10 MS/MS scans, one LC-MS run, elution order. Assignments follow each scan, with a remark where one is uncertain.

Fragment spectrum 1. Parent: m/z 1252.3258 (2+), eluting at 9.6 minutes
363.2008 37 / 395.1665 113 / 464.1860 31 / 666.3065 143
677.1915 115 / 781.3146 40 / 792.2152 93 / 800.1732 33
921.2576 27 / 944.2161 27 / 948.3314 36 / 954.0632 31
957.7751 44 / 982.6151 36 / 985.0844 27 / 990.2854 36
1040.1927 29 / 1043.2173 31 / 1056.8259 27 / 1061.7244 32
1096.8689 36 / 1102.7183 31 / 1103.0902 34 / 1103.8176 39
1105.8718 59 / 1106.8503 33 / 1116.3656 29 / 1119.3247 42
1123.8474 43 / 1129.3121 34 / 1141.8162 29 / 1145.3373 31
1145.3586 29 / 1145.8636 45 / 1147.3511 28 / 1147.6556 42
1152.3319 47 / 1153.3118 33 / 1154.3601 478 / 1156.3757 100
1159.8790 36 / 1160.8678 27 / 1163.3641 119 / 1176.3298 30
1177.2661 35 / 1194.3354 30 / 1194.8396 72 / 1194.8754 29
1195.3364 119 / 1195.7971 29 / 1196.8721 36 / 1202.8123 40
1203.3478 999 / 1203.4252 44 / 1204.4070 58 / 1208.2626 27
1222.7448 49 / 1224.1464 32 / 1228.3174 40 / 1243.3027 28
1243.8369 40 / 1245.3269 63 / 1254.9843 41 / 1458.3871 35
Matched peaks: 363.2008 is y3; 666.3065 is y6; 948.3314 is y8; 395.1665 is b4; 677.1915 is b6; 792.2152 is b7; 921.2576 is b8; 1116.3656 is y10-H2O; 1203.4252 is y11-H3PO4; 464.1860 is b5-H3PO4; 990.2854 is b9-H3PO4; 1458.3871 is b13-H3PO4; 1203.3478 is prec-H3PO4++; 1243.8369 is prec-NH3++
Proposed peptide: AEGHS[+79.9663]DDES[+79.9663]DS[+79.9663]EGS[+79.9663]DSESTSR (fairly confident)
Species: Homo sapiens

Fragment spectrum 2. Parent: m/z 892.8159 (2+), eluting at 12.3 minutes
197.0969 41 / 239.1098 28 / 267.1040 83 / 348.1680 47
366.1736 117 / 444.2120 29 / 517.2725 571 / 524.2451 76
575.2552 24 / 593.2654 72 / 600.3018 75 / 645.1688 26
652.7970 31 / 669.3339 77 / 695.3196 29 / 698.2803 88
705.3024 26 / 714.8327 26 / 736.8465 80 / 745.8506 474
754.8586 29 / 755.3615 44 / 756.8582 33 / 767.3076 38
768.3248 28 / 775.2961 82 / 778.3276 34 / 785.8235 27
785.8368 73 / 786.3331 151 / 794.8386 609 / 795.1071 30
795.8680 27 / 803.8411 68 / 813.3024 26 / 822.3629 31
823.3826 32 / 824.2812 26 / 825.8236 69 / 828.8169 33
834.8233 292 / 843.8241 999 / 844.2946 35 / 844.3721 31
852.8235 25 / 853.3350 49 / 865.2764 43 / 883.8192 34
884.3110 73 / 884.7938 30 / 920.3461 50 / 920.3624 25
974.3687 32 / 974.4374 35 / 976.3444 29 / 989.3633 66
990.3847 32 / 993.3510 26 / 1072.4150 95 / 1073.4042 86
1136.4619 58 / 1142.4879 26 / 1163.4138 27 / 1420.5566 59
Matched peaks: 517.2725 is y5; 698.2803 is y6; 865.2764 is y7; 993.3510 is y8; 824.2812 is y14++; 267.1040 is b2; 366.1736 is b3; 524.2451 is b5; 920.3461 is b8; 600.3018 is y6-H3PO4; 767.3076 is y7-H3PO4; 1163.4138 is y10-H3PO4; 1420.5566 is y13-H3PO4; 775.2961 is y14-H3PO4++; 348.1680 is b3-H2O; 593.2654 is b6-H3PO4; 822.3629 is b8-H3PO4; 989.3633 is b9-H3PO4; 239.1098 is a2; 843.8241 is prec-H3PO4++; 883.8192 is prec-H2O++; 884.3110 is prec-NH3++
Proposed peptide: HEVSAS[+79.9663]TQS[+79.9663]T[+79.9663]PASSR (leaning) or HEVSAST[+79.9663]QS[+79.9663]T[+79.9663]PASSR (doubtful)
Same sequence; the site is what is uncertain.
Species: Homo sapiens

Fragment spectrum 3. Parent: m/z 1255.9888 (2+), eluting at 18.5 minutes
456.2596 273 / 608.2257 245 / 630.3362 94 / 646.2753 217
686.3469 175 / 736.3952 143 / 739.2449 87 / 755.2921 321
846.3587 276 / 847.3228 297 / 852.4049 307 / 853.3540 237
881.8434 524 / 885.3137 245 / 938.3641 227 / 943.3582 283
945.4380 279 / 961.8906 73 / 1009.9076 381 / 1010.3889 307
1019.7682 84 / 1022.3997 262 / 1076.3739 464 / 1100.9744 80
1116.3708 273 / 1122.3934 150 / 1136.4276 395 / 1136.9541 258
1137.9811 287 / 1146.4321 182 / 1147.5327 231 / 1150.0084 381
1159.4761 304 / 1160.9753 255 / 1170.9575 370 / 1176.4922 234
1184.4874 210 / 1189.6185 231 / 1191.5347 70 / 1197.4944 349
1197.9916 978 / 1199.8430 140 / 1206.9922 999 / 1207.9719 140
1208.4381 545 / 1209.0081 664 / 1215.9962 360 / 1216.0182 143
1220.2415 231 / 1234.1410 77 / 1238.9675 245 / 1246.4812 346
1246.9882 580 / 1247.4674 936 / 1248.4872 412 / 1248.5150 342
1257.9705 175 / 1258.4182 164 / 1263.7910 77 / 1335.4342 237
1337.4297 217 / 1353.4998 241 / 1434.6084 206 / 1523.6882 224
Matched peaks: 686.3469 is y7; 846.3587 is y8; 945.4380 is y9; 1434.6084 is y14; 1076.3739 is b9; 1335.4342 is b12; 1137.9811 is y22-H3PO4++; 1116.3708 is b10-NH3; 1246.4812 is prec-H2O++; 1246.9882 is prec-NH3++
Proposed peptide: HT[+79.9663]PNTSDNEGSDTEVC[+57.0215]GPNSPSK picked at isotope +1 (doubtful) or HTPNTS[+79.9663]DNEGSDTEVC[+57.0215]GPNSPSK picked at isotope +1 (doubtful) or HTPNT[+79.9663]SDNEGSDTEVC[+57.0215]GPNSPSK picked at isotope +1 (doubtful)
Same sequence; the site is what is uncertain.

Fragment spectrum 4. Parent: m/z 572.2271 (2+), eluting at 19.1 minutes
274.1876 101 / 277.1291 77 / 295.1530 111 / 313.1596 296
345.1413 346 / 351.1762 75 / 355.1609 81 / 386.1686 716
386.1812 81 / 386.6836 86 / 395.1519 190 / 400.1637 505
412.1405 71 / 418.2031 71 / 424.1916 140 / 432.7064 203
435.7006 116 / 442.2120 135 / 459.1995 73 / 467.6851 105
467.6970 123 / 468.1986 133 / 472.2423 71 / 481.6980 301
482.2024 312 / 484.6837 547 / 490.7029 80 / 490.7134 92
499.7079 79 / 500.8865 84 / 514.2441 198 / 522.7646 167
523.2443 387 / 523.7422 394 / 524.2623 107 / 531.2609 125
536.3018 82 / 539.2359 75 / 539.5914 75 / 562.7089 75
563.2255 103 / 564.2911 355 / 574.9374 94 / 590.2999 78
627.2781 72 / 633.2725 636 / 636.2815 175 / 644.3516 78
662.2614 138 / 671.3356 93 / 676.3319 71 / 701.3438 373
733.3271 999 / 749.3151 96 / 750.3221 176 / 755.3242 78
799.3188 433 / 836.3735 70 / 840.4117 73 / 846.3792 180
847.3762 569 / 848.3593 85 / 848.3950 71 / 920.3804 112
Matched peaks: 345.1413 is y2; 482.2024 is y3; 636.2815 is y5; 733.3271 is y6; 662.2614 is b6; 799.3188 is b7; 400.1637 is b7++; 481.6980 is b8++; 313.1596 is b3-H3PO4; 564.2911 is b6-H3PO4; 701.3438 is b7-H3PO4; 351.1762 is b7-H3PO4++; 432.7064 is b8-H3PO4++; 523.2443 is prec-H3PO4++; 563.2255 is prec-H2O++; 523.7422 is prec-H3PO4++ 13C
Proposed peptide: RSS[+79.9663]PPGHYY (fairly confident) or RS[+79.9663]SPPGHYY (doubtful)
Same sequence; the site is what is uncertain.
Species: Homo sapiens; Cleavage: one end was not made by the enzyme

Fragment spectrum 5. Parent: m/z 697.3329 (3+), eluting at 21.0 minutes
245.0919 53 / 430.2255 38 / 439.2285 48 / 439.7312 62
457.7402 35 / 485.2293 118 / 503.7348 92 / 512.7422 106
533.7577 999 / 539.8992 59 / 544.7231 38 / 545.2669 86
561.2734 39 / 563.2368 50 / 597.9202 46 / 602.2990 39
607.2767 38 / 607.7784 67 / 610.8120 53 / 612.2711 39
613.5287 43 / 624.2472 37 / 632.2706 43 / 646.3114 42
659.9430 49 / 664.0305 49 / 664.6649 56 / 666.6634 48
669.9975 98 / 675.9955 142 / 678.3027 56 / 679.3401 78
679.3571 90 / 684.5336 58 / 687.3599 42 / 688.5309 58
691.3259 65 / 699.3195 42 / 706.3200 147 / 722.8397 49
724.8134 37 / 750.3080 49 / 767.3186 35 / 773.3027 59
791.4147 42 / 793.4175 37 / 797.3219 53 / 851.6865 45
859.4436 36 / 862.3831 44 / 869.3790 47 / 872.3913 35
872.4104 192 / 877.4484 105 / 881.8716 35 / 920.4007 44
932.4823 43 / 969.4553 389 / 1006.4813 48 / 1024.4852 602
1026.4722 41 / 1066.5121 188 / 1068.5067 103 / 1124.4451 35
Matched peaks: 545.2669 is y5; 646.3114 is y6; 872.4104 is y8; 969.4553 is y9; 485.2293 is y9++; 1066.5121 is y10; 533.7577 is y10++; 607.2767 is y11++; 706.3200 is y13++; 679.3571 is b6; 877.4484 is b8; 439.2285 is b8++; 1024.4852 is b9; 512.7422 is b9++; 561.2734 is b10++; 722.8397 is b13++; 859.4436 is b8-H2O; 430.2255 is b8-H2O++; 1006.4813 is b9-H2O; 503.7348 is b9-H2O++; 691.3259 is prec-H2O+++; 245.0919 is int. M[+15.9949]P
Proposed peptide: PARPQEPTM[+15.9949]PPPETPSEGR (fairly confident)
Species: Homo sapiens; Cleavage: one end was not made by the enzyme

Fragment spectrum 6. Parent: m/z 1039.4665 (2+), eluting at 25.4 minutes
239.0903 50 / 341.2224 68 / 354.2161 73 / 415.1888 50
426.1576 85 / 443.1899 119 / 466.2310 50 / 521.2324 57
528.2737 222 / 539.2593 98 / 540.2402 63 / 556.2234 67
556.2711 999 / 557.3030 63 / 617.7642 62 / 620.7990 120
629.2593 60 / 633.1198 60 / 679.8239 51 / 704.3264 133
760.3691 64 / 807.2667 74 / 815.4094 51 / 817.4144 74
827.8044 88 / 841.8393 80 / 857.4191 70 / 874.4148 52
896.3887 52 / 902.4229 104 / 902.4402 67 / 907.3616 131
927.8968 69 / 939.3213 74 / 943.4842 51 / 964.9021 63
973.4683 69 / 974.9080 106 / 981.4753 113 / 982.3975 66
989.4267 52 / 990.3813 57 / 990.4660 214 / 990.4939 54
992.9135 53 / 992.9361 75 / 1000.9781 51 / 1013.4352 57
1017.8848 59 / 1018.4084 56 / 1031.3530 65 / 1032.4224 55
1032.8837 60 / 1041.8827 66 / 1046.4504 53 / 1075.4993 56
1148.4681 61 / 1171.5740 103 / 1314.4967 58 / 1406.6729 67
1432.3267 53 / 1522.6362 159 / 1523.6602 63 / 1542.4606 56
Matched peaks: 557.3030 is y5; 815.4094 is y9; 902.4402 is y10; 973.4683 is y11; 1171.5740 is y13; 1522.6362 is y16; 443.1899 is b5; 556.2711 is b6; 907.3616 is b9; 620.7990 is y14-H3PO4++; 426.1576 is b5-NH3; 990.4660 is prec-H3PO4++
Proposed peptide: PSSGNIPSS[+79.9663]PTASGGGSPTSPR (fairly confident) or PSSGNIPS[+79.9663]SPTASGGGSPTSPR (doubtful)
Same sequence; the site is what is uncertain.
Species: Homo sapiens

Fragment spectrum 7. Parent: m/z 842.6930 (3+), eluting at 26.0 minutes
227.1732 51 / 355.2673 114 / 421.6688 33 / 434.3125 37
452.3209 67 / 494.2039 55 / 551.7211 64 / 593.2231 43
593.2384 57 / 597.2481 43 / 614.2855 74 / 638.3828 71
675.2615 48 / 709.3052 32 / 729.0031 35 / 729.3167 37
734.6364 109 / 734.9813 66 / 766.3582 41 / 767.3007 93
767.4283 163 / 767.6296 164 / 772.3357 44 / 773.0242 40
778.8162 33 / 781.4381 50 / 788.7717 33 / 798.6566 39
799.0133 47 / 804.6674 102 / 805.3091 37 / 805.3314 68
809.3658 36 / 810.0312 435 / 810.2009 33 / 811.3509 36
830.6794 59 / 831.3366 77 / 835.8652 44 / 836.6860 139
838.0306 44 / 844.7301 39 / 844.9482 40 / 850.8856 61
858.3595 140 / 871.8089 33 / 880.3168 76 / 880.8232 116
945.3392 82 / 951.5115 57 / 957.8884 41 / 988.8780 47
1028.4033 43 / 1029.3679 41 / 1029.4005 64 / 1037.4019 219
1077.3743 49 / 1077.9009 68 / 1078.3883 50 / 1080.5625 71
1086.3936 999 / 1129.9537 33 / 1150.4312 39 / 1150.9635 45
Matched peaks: 614.2855 is y5; 729.3167 is y6; 858.3595 is y7; 494.2039 is y8++; 551.7211 is y9++; 880.3168 is y14++; 1086.3936 is y18++; 1150.4312 is y19++; 767.3007 is y19+++; 227.1732 is b2; 355.2673 is b3; 452.3209 is b4; 638.3828 is b6; 767.4283 is b7; 951.5115 is b9; 1080.5625 is b10; 593.2384 is y10-H3PO4++; 831.3366 is y14-H3PO4++; 871.8089 is y14-NH3++; 988.8780 is y17-H3PO4++; 1029.3679 is y17-NH3++; 1037.4019 is y18-H3PO4++; 1077.3743 is y18-H2O++; 1077.9009 is y18-NH3++; 434.3125 is b4-H2O; 810.0312 is prec-H3PO4+++; 836.6860 is prec-H2O+++; 597.2481 is int. PGEEPS; 767.6296 is y19+++ 13C; 880.8232 is y14++ 13C
Proposed peptide: LLKPGEEPSEYT[+79.9663]DEEDTKDHN (fairly confident)
Species: Homo sapiens; Cleavage: one end was not made by the enzyme

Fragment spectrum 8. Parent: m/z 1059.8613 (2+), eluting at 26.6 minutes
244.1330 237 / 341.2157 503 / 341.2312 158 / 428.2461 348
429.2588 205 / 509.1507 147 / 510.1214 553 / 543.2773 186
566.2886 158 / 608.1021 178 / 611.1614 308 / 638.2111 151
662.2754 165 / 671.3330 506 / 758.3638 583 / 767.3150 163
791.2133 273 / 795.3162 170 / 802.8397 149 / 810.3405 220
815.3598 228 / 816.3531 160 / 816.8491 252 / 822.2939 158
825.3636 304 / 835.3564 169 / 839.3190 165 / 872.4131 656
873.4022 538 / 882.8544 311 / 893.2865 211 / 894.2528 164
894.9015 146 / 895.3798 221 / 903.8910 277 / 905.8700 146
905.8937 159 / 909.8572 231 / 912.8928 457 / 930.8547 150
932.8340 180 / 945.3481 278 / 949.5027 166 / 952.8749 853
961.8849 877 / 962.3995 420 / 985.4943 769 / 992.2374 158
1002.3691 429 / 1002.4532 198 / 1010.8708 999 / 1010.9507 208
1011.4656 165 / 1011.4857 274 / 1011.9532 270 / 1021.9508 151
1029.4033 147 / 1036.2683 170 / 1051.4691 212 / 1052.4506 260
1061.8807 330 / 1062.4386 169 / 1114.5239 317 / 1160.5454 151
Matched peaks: 341.2157 is y3; 428.2461 is y4; 543.2773 is y5; 671.3330 is y6; 758.3638 is y7; 872.4131 is y8; 985.4943 is y9; 1114.5239 is y10; 608.1021 is b5; 510.1214 is b5-H3PO4; 611.1614 is b6-H3PO4; 1036.2683 is b9-H3PO4; 1010.8708 is prec-H3PO4++
Proposed peptide: S[+79.9663]ASS[+79.9663]DTS[+79.9663]EELNSQDSPPK (doubtful) or S[+79.9663]AS[+79.9663]SDTS[+79.9663]EELNSQDSPPK (doubtful) or SAS[+79.9663]S[+79.9663]DTS[+79.9663]EELNSQDSPPK (doubtful) or S[+79.9663]ASS[+79.9663]DT[+79.9663]SEELNSQDSPPK (doubtful)
Same sequence; the site is what is uncertain.
Species: Homo sapiens

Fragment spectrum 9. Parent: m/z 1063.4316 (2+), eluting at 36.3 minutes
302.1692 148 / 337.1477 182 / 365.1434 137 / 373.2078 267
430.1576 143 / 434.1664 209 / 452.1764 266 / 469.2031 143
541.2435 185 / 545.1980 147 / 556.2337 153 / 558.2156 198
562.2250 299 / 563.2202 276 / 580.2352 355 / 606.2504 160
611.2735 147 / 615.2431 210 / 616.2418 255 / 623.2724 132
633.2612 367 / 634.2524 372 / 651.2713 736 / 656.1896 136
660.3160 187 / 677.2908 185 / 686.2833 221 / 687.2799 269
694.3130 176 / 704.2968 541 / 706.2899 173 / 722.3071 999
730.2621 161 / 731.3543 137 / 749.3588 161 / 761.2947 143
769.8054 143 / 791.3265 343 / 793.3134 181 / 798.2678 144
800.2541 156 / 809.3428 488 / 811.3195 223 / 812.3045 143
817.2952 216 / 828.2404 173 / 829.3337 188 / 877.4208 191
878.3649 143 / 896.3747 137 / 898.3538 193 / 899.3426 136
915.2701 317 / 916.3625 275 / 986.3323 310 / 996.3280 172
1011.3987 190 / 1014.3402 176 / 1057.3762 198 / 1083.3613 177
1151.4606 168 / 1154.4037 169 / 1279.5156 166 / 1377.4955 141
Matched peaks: 749.3588 is y8; 877.4208 is y9; 365.1434 is b4; 452.1764 is b5; 580.2352 is b6; 651.2713 is b7; 722.3071 is b8; 809.3428 is b9; 896.3747 is b10; 1011.3987 is b11; 1377.4955 is b14; 373.2078 is y4-H2O; 731.3543 is y8-H2O; 434.1664 is b5-H2O; 562.2250 is b6-H2O; 633.2612 is b7-H2O; 634.2524 is b7-NH3; 704.2968 is b8-H2O; 791.3265 is b9-H2O; 878.3649 is b10-H2O; 1151.4606 is b13-H3PO4; 1279.5156 is b14-H3PO4; 337.1477 is a4; 623.2724 is a7; 694.3130 is a8; 302.1692 is int. SLT
Proposed peptide: GGSYSQAASSN[+0.9840]S[+79.9663]AQGSDVSLTA (fairly confident)
Species: Homo sapiens

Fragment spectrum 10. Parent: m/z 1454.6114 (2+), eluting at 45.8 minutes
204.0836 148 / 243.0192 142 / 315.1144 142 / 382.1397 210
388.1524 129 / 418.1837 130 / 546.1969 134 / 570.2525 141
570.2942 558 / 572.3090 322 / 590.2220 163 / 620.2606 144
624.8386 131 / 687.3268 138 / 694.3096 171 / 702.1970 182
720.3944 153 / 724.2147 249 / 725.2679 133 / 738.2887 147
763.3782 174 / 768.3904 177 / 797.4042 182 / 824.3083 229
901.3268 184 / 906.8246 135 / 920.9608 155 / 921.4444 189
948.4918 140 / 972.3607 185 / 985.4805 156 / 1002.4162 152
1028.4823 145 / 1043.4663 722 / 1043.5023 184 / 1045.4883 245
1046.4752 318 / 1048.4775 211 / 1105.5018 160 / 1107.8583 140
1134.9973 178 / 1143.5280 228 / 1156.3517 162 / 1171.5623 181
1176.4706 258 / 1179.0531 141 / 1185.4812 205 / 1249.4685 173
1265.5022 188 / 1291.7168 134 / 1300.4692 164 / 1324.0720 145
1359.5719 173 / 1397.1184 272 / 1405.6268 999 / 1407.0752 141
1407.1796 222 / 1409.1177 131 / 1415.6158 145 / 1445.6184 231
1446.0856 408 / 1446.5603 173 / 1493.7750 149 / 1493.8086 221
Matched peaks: 570.2942 is y4; 1043.4663 is y9; 1171.5623 is y10; 1028.4823 is y19++; 1143.5280 is y21++; 724.2147 is b5; 1134.9973 is y21-NH3++; 1405.6268 is prec-H3PO4++; 1445.6184 is prec-H2O++; 1446.0856 is prec-NH3++
Proposed peptide: EY[+79.9663]YSTESEPLTN[+0.9840]GGQKPSSSDTFFR (tentative) or EYYSTESEPLT[+79.9663]NGGQKPSSSDTFFR picked at isotope +1 (doubtful) or EY[+79.9663]YSTESEPLTNGGQ[+0.9840]KPSSSDTFFR (doubtful)

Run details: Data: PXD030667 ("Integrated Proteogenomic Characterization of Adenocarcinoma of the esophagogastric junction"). Taxon: Homo sapiens. Tissue ground in liquid nitrogen, Triton X-100 lysis, TCA precipitation, trypsin digestion; IMAC phosphopeptide enrichment for phosphoproteome; nanoElute nanoLC on 25 cm C18 column, timsTOF Pro in PASEF mode. Peptides were generated by digestion with trypsin.